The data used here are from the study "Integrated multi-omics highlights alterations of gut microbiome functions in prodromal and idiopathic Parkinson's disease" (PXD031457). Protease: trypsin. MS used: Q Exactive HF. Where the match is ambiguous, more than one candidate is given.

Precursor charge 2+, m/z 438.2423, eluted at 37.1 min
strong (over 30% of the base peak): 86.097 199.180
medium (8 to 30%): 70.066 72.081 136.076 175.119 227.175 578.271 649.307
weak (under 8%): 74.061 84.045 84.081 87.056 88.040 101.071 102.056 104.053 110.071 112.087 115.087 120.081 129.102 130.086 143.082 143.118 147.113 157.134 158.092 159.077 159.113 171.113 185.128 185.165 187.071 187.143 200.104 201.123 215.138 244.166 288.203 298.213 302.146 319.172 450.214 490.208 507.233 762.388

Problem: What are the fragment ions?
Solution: y1 +R = 175.119, y3 +GS = 319.172, y4 +M = 450.214, y5 +G = 507.233, y6 +A = 578.271, y7 +A = 649.307, y8 +L = 762.388, b2 +LL = 227.175, b3 +A = 298.213, y1-NH3 = 158.092, y3-NH3 = 302.146, y5-NH3 = 490.208, a2 = 199.180, internal-AA-CO = 115.087, internal-AA = 143.082, internal-LA-CO = 157.134, internal-LA = 185.128, internal-AAG = 200.104, imm L/I = 86.097, imm M = 104.053, imm R-NH3 = 112.087

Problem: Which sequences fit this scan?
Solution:
  LLAAGMGSR [0.99]

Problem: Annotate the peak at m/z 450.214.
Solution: m/z 450.214 is labelled y4, which refers to the last 4 residues (MGSR), charge 1+.